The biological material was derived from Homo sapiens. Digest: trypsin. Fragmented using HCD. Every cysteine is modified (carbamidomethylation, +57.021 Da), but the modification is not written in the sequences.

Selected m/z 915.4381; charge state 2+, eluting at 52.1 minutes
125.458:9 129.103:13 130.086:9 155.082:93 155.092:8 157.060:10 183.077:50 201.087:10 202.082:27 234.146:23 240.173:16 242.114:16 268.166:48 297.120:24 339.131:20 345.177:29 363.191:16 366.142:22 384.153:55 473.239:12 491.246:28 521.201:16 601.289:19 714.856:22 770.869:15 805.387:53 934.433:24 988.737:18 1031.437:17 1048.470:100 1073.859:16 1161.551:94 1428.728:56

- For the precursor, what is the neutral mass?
  By the relation M = (m/z − 1.00728) × 2, M is 1828.862 Da.

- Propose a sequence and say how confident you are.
  EANSPGIINQ[+0.9840]WQQESK, 95%

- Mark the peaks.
  129.10 y1-H2O | 130.09 y1-NH3 | 155.08 PG internal | 183.08 b2-H2O | 201.09 b2 | 202.08 NS internal | 234.15 y2 | 242.11 SPG internal | 268.17 PGI internal | 297.12 b3-H2O | 345.18 y3-H2O | 363.19 y3 | 384.15 b4-H2O | 473.24 y4-H2O | 491.25 y4 | 601.29 y5-H2O | 714.86 y12 2+ | 805.39 y6 | 934.43 y7 | 1031.44 y8-NH3 | 1048.47 y8 | 1161.55 y9 | 1428.73 y12